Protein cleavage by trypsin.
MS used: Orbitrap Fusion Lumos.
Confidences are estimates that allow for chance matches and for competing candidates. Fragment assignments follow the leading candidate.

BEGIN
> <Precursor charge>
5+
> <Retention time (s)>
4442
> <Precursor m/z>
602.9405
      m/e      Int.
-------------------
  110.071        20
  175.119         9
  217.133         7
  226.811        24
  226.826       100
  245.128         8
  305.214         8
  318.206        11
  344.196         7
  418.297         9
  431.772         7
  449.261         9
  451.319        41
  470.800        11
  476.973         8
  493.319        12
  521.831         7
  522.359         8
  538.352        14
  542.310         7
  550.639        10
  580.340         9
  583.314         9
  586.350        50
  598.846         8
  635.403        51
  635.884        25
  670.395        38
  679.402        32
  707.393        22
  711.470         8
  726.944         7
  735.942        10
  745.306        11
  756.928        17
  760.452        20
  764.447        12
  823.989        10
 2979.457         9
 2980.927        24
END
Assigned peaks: 451.319 y1 +K[TMTpro], 538.352 y2 +S, 635.403 y3 +P, 318.206 y3 2+, 764.447 y4 +E, 493.319 b3 2+ +[TMTpro]-K[TMTpro]FT, 521.831 b4 2+ +G, 586.350 b5 2+ +E, 635.884 b6 2+ +V, 679.402 b7 2+ +S, 735.942 b8 2+ +L, 670.395 b7-H2O 2+, 726.944 b8-H2O 2+, 217.133 int(PF-CO), 245.128 int(PF), 344.196 int(PFV), 305.214 tag ion
Proposed sequence: [TMTpro]-K[TMTpro]FTGEVSLTGQPFVM[Oxidation]EPSK[TMTpro] (prob. 99%)
Modified residues: a TMTpro tag on the N-terminus, a TMTpro tag on K1, oxidation on M15 and a TMTpro tag on K19; Calculated mass: 3009.6667 Da; Mass error: -0.2 ppm; Backbone bonds with an ion: 10 of 18